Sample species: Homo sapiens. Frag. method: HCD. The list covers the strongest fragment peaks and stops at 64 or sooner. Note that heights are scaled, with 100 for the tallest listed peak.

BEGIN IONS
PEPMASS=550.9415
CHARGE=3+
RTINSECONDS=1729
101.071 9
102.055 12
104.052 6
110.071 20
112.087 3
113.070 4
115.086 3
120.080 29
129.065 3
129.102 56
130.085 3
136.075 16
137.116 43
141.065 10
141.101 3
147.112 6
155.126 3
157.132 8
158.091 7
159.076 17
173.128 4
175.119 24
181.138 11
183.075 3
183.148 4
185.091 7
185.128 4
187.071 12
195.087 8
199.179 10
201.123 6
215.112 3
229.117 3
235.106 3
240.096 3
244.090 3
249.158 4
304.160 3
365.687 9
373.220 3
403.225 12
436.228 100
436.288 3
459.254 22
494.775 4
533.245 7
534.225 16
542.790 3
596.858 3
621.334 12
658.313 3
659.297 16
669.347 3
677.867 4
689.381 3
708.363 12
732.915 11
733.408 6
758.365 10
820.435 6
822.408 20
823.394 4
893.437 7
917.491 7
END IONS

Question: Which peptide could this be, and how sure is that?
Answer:
- GETKDQVANSAFVER (confident)

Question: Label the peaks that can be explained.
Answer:
imm. F	120.08
y1	175.12
y7	822.41
a2	159.08
b6	659.30
y6	708.36
y3	403.23
b2	187.07
imm. E	102.06
y5	621.33
b7	758.37
imm. Q	101.07
y1-NH3	158.09
y8	893.44
imm. R-NH3	112.09
y2	304.16

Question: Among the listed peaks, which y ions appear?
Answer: y1, y2, y3, y5, y6, y7 and y8.

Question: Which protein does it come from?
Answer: Heat shock protein HSP 90-alpha (HSP90AA1, P07900), residues 496 to 510.

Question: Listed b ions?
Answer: b2, b6 and b7.

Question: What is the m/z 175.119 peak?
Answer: The ion at m/z 175.119 is y1, corresponding to the last residue (R), charge 1+.